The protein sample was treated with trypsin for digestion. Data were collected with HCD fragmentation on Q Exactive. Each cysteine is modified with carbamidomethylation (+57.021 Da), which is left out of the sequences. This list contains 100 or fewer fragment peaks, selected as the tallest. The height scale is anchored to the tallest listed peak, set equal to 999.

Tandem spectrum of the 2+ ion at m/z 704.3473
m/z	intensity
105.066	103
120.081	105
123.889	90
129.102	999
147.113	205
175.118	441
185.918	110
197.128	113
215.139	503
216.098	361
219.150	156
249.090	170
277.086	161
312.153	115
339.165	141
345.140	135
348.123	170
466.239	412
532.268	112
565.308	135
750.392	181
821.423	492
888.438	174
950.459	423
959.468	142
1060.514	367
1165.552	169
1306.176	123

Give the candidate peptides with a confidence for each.
ELSQEAANVYQR, near certain

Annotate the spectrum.
y1: 175.118
a2: 215.139
int SQ: 216.098
b3-18: 312.153
int SQE: 345.140
y3: 466.239
y4: 565.308
y6: 750.392
y7: 821.423
y8: 950.459
y9-18: 1060.514
y10: 1165.552

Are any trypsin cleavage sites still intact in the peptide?
Missed sites: 0.

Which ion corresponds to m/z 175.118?
It is y1 at m/z 175.118: the last residue (R), charge 1+.